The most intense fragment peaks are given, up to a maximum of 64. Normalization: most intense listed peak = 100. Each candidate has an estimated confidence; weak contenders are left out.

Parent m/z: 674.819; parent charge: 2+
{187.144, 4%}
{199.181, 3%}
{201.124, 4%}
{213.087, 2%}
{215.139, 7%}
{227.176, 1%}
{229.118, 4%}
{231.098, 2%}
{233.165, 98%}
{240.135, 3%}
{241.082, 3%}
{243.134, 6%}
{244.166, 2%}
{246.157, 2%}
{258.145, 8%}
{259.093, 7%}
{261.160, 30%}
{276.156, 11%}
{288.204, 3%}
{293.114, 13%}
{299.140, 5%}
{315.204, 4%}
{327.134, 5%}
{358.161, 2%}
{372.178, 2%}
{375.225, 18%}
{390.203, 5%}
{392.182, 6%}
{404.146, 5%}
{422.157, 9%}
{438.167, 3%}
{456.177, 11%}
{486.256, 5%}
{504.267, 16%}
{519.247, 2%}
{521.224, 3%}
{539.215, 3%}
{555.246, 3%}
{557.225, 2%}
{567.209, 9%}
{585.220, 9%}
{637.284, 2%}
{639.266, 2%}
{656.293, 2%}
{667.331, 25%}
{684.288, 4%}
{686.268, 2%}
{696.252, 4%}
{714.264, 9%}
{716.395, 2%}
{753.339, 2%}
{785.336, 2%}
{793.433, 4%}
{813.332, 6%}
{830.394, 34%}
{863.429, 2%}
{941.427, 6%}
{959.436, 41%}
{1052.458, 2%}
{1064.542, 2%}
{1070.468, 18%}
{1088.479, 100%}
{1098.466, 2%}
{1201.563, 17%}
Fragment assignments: 276.156 -> y2, 375.225 -> y3, 504.267 -> y4, 667.331 -> y5, 830.394 -> y6, 959.436 -> y7, 1088.479 -> y8, 1201.563 -> y9, 261.160 -> b2, 390.203 -> b3, 519.247 -> b4, 258.145 -> y2-H2O, 486.256 -> y4-H2O, 941.427 -> y7-H2O, 1070.468 -> y8-H2O, 233.165 -> a2, 201.124 -> internal EV-CO, 215.139 -> internal LE-CO, 229.118 -> internal EV, 231.098 -> internal EE-CO, 241.082 -> internal EE-H2O, 243.134 -> internal LE, 259.093 -> internal EE, 293.114 -> internal EY, 299.140 -> internal YY-CO, 327.134 -> internal YY, 358.161 -> internal EVE, 372.178 -> internal LEE, 392.182 -> internal YEV, 404.146 -> internal EEY-H2O, 422.157 -> internal EEY, 438.167 -> internal EYY-H2O, 456.177 -> internal EYY, 521.224 -> internal YEVE, 555.246 -> internal YYEV, 585.220 -> internal EEYY
Peptide call: FLEEYYEVEK 0.99
PTMs: none | Chemical formula: C64H89N11O21 | Theoretical neutral mass: 1347.6234 Da | Matched intensity: 86% | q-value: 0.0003 | Protein match: Acetyl-CoA carboxylase (ACC1, Q00955) | Measured neutral mass: 1347.623 Da | Specificity: one end was not made by the enzyme | Order not shown by the fragments: E9-K10

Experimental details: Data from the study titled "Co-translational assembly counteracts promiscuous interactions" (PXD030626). Sample source (organism): Saccharomyces cerevisiae. Experimental condition: material: affinity pull-down eluate. Proteolytic enzyme: trypsin. The mass spectrometer was Orbitrap Fusion Lumos. These are deconvoluted peaks, so an ion of higher charge, the precursor included, can appear at its 1+ m/z.